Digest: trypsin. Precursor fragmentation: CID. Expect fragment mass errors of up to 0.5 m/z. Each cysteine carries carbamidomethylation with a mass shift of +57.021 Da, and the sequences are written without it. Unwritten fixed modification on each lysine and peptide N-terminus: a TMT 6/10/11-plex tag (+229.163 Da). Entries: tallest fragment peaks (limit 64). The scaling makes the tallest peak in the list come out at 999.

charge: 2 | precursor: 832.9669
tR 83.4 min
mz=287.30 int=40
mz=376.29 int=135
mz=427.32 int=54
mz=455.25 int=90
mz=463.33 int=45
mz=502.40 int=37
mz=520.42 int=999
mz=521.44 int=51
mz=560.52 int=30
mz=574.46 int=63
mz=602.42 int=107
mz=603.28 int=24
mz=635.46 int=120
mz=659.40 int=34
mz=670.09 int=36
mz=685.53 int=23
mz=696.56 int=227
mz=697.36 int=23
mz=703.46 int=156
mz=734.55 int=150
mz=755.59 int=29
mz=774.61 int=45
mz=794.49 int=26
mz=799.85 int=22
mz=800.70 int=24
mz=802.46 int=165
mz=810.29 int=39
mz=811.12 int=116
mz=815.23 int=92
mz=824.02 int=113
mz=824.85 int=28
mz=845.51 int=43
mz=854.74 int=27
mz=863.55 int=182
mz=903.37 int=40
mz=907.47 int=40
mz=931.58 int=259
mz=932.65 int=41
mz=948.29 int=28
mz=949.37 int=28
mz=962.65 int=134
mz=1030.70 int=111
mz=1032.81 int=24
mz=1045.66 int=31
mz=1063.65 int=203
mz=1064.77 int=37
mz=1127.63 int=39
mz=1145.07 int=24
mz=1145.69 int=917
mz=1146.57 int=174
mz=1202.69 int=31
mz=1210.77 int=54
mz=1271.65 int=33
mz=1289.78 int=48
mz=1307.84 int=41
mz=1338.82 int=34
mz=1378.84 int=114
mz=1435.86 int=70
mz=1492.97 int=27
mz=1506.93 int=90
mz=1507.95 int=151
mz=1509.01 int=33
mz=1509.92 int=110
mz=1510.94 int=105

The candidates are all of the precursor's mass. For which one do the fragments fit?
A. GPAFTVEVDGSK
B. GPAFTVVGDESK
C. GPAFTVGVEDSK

Answer: A
How many b and y ions does each candidate match? 20 for A, 14 for B and 14 for C.

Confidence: 0.99
Identified fragments: 376.29 -> y1; 463.33 -> y2; 520.42 -> y3; 635.46 -> y4; 734.55 -> y5; 863.55 -> y6; 962.65 -> y7; 1063.65 -> y8; 1210.77 -> y9; 1378.84 -> y11; 287.30 -> b1; 455.25 -> b3; 602.42 -> b4; 703.46 -> b5; 802.46 -> b6; 931.58 -> b7; 1030.70 -> b8; 1145.69 -> b9; 1202.69 -> b10; 1289.78 -> b11; 502.40 -> y3-H2O; 845.51 -> y6-H2O; 1045.66 -> y8-H2O; 685.53 -> b5-H2O; 1127.63 -> b9-H2O; 1271.65 -> b11-H2O; 427.32 -> a3; 574.46 -> a4; 774.61 -> a6; 824.02 -> parent-H2O++; 521.44 -> y3 iso1; 603.28 -> b4 iso1; 932.65 -> b7 iso1; 1064.77 -> y8 iso1; 1146.57 -> b9 iso1